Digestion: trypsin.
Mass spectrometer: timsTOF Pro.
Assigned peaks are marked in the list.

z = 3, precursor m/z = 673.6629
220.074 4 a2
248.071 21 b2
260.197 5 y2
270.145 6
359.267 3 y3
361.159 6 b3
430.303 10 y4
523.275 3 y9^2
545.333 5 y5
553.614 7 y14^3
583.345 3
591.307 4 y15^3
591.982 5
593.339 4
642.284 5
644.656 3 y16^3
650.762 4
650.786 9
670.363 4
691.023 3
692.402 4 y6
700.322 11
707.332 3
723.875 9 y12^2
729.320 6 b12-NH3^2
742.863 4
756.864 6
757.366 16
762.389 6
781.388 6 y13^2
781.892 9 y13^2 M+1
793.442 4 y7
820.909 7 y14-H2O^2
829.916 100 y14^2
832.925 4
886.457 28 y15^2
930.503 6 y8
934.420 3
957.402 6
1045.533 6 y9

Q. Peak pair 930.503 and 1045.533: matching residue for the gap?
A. Peak-to-peak difference 115.030; matches aspartate (D), residue mass 115.027.

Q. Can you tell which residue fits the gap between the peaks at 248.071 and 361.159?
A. The peaks are 113.088 apart, matching leucine or isoleucine (L/I) with residue mass 113.084.

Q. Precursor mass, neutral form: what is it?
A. (m/z − 1.00728) × 3 = 2017.967 Da.

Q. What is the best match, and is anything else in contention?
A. SC(+57.02)LPDC(+57.02)LKDHTFDAVLK
Assignment confidence: 99%